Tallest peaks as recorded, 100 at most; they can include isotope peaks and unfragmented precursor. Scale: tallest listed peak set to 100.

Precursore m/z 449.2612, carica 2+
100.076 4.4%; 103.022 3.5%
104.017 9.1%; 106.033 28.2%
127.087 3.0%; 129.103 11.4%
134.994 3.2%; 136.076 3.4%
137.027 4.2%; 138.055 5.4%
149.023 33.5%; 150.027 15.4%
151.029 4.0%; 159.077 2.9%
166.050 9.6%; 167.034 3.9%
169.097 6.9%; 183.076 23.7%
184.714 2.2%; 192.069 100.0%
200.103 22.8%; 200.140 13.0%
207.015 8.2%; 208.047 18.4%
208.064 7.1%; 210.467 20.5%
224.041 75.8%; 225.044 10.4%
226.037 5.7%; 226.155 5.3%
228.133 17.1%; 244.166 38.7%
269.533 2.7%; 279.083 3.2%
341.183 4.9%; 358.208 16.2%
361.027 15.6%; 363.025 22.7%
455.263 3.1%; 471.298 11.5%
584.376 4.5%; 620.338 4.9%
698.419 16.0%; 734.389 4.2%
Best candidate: AQNILNPK [0.99]
Modifications: none
Formula: C39H68N12O12
Theoretical neutral mass: 896.5080 Da
Error: -0.1 ppm
Share of listed intensity explained: 26%
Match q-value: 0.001
Protein: DNA-directed RNA polymerase subunit beta' (rpoC, P37871)
Location: 476-483
Protein's organism: Bacillus subtilis
Measured neutral mass: 896.508 Da
Termini: one end was not made by the enzyme
Order taken from the database: A1-Q2, P7-K8
What each peak is: 244.17 is y2, 358.21 is y3, 471.30 is y4, 584.38 is y5, 698.42 is y6, 200.10 is b2, 129.10 is y1-H2O, 226.16 is y2-H2O, 341.18 is y3-NH3, 183.08 is b2-NH3, 734.39 is b7-NH3, 455.26 is internal-NILN

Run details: The sample was prepared from Bacillus subtilis subsp. subtilis str. 168. The proteins had been digested by trypsin. Tandem mass spectra were obtained on Q Exactive.